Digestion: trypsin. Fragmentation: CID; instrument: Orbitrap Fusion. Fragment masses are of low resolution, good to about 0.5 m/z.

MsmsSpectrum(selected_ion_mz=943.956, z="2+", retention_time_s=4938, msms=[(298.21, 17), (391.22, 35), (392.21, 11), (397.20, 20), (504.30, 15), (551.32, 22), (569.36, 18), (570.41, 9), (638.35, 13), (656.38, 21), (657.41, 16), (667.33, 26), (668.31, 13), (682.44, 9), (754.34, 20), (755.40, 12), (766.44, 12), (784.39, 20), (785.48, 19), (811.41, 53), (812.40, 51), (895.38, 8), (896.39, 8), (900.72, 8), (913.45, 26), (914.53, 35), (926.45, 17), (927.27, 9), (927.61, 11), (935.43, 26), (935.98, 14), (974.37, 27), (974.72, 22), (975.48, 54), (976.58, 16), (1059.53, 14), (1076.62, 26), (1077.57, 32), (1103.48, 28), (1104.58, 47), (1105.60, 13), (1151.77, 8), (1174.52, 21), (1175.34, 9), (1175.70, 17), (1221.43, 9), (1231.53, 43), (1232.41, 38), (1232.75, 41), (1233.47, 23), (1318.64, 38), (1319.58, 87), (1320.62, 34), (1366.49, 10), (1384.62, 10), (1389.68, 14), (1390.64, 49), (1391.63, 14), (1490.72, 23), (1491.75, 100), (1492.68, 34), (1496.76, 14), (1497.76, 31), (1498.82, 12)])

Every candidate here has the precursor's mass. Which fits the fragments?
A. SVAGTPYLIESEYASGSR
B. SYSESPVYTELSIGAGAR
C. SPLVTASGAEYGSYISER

SPLVTASGAEYGSYISER, labeled C. How many b and y ions match? 1 for A, 5 for B and 21 for C.

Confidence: confident
Peak assignments:
m/z 298.21: b3
m/z 391.22: y3
m/z 392.21: y3 iso1
m/z 397.20: b4
m/z 504.30: y4
m/z 551.32: b6-18
m/z 569.36: b6
m/z 570.41: b6 iso1
m/z 638.35: b7-18
m/z 656.38: b7
m/z 667.33: y5
m/z 668.31: y5 iso1
m/z 754.34: y6
m/z 755.40: y6 iso1
m/z 766.44: b9-18
m/z 784.39: b9
m/z 811.41: y7
m/z 895.38: b10-18
m/z 900.72: y17^2
m/z 913.45: b10
m/z 974.37: y8
m/z 1076.62: b11
m/z 1103.48: y9
m/z 1174.52: y10
m/z 1175.34: y10 iso1
m/z 1231.53: y11
m/z 1232.41: y11 iso1
m/z 1318.64: y12
m/z 1389.68: y13
m/z 1490.72: y14
m/z 1496.76: b15